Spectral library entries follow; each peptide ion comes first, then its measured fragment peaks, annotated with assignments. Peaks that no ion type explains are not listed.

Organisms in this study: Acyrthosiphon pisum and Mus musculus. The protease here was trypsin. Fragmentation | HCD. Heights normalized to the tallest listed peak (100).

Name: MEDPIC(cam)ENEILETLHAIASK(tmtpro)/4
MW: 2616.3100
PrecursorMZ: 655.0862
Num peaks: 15
110.071 70 imm. H
233.096 21 a2
305.214 25 cleaved tag
326.170 23 int DPI
376.117 23 b3
451.320 100 y1
465.788 24 y6 2+
538.352 62 y2
586.254 20 b5
609.389 92 y3
637.371 24 y9 2+
693.917 28 y10 2+
722.474 63 y4
793.510 63 y5
930.570 21 y6
Match probability: 99%

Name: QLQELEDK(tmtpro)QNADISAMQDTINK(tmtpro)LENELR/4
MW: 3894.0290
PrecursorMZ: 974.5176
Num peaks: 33
175.119 44 y1
288.203 34 y2
305.215 21 cleaved tag
531.289 22 y4
660.333 18 y5
699.882 30 b9-H2O 2+
700.382 34 b9-H2O 2+ iso1
708.886 31 b9 2+
765.909 17 b10 2+
767.451 42 y10 2+
767.952 44 y10 2+ iso1
773.415 25 y6
858.940 29 b12 2+
888.994 17 y12 2+
889.494 21 y12 2+ iso1
954.515 19 y13 2+
955.016 30 y13 2+ iso1
990.032 25 y14 2+
990.534 34 y14 2+ iso1
1033.549 60 y15 2+
1034.050 100 y15 2+ iso1
1090.091 31 y16 2+
1090.592 63 y16 2+ iso1
1147.605 31 y17 2+
1148.106 58 y17 2+ iso1
1183.125 25 y18 2+
1183.626 43 y18 2+ iso1
1231.637 15 y19-NH3 2+
1240.145 32 y19 2+
1240.646 72 y19 2+ iso1
1288.714 17 b8
1295.666 22 y20-NH3 2+
1319.763 18 y8
Match probability: 99%

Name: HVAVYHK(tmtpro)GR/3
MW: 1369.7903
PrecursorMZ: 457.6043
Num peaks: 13
110.071 100 imm. H
112.087 5 imm. R-NH3
136.076 6 imm. Y
158.092 3 y1-NH3
175.119 15 y1
209.140 50 a2
237.135 19 b2
290.161 6 b3-H2O
305.215 12 cleaved tag
482.785 4 y5 2+
532.319 3 y6 2+
567.839 29 y7 2+
617.373 16 y8 2+
Match probability: 98%